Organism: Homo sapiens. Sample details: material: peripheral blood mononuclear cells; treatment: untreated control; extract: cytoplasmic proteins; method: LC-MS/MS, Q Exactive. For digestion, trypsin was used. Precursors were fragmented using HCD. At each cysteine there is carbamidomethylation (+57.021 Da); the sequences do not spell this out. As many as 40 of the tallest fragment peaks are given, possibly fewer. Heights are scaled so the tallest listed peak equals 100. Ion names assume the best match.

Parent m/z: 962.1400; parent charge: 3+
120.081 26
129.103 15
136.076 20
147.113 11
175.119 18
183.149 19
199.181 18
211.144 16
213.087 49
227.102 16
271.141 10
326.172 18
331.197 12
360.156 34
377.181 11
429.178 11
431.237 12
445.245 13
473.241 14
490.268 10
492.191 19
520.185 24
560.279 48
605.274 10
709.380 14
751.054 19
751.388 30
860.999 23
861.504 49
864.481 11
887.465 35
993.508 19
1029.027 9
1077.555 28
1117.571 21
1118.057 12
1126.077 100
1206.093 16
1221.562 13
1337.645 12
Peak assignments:
120.081  imm F
175.119  y1
183.149  a2
211.144  b2
213.087  int. PD
326.172  b3
360.156  int. PDF
431.237  y4
445.245  a4
473.241  b4
520.185  int. PDFC
560.279  y5
709.380  y12^2
887.465  y8
993.508  y17^2
1029.027  y18^2
1077.555  y19^2
1117.571  y20-NH3^2
1126.077  y20^2
1206.093  y21^2
Assignment: IPDFCPPAPDQIDRFVQIVDEANAR as its M+1 isotope
Confidence in the match: 0.90
Elemental formula: C127H195N35O40S; Theoretical neutral mass: 2882.4021 Da; Explained intensity: 62%; Taxon: Homo sapiens; Stretches of unproven order: I1-P2, P9-D13, R14-Q17, I18-D20, A22-A24